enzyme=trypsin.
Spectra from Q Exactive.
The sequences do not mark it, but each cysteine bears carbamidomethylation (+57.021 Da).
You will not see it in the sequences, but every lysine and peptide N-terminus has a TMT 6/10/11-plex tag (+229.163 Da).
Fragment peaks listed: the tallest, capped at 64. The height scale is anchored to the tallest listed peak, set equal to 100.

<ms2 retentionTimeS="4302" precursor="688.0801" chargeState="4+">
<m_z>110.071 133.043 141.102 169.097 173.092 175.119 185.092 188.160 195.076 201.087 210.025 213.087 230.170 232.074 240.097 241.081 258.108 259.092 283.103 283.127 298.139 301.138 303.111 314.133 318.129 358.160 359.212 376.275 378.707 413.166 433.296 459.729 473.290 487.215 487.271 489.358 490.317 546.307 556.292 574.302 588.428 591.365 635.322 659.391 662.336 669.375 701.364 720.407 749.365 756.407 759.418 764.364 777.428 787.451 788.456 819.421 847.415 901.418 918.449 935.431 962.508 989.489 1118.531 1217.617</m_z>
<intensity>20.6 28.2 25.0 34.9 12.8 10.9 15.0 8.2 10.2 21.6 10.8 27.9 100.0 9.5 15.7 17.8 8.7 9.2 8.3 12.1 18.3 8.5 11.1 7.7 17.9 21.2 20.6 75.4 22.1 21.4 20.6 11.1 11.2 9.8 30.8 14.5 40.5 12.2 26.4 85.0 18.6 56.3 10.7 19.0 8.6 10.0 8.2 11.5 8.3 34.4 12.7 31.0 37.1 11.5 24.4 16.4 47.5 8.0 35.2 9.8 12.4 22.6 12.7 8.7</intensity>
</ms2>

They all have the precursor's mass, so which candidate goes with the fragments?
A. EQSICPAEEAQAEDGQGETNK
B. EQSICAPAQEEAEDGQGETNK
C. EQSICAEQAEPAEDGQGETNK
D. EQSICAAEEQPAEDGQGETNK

Choice D (EQSICAAEEQPAEDGQGETNK).

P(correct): 0.99
Matched peaks: y1+ at 376.275; y2+ at 490.317; y3+ at 591.365; y4+ at 720.407; y5+ at 777.428; y7+ at 962.508; b1+ at 359.212; b2+ at 487.271; b3+ at 574.302; b5+ at 847.415; b6+ at 918.449; b7+ at 989.489; b8+ at 1118.531; y2-NH3+ at 473.290; y5-H2O+ at 759.418; b3-H2O+ at 556.292; b4-H2O+ at 669.375; b6-NH3+ at 901.418; a3+ at 546.307; a5+ at 819.421; internal PA-CO at 141.102; internal PA at 169.097; internal AE-CO at 173.092; internal AE at 201.087; internal CA at 232.074; internal EQ-H2O at 240.097; internal EE-H2O at 241.081; internal EQ at 258.108; internal EE at 259.092; internal PAE at 298.139; internal CAA at 303.111; internal PAED at 413.166; imm. C(cam) at 133.043; whole tag at 230.170